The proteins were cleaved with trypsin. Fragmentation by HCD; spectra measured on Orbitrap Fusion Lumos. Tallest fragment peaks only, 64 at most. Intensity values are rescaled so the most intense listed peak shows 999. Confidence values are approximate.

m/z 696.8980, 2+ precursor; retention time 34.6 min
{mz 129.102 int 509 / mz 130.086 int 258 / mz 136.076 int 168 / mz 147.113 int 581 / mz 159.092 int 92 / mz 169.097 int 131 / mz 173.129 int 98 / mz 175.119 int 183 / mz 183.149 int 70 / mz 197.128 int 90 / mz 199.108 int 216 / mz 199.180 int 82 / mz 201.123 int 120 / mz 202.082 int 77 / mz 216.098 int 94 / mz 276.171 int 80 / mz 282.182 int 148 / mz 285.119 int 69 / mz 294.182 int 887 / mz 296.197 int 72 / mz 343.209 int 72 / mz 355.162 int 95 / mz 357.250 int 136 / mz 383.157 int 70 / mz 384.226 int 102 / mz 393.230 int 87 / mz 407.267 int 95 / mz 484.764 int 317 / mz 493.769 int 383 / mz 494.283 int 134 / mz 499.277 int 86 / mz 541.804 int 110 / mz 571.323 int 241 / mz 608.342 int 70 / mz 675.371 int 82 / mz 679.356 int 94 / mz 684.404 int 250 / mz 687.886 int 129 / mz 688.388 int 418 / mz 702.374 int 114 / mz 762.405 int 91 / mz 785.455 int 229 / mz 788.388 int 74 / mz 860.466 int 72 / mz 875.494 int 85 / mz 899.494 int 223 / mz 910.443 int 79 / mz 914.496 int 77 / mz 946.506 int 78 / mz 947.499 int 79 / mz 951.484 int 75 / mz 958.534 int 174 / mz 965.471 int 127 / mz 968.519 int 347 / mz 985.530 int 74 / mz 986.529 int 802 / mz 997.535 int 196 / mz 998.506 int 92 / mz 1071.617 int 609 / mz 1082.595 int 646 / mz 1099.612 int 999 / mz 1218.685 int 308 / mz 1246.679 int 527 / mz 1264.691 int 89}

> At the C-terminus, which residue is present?
Lysine, written K.

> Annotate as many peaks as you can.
{"y1": 147.11, "y2": 294.18, "y3": 407.27, "y5": 608.34, "b3": 343.21, "b5": 571.32, "b6": 684.40, "b7": 785.46, "b7^2": 393.23, "b8": 899.49, "b9": 986.53, "b9^2": 493.77, "b10": 1099.61, "b11": 1246.68, "y1-18": 129.10, "y1-17": 130.09, "y2-18": 276.17, "y11-18": 1218.69, "b7-18^2": 384.23, "b9-18": 968.52, "b9-18^2": 484.76, "b10-17": 1082.60, "a9": 958.53, "a10": 1071.62, "p-18^2": 687.89, "p-17^2": 688.39, "int SL-28": 173.13, "int SL": 201.12, "int NS": 202.08, "int TN": 216.10}

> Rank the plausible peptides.
RVSVELTNSLFK
Confidence in the match: 99%
Other candidates: none found

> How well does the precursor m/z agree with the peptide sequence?
Computed m/z 696.8959, giving +3.0 ppm error.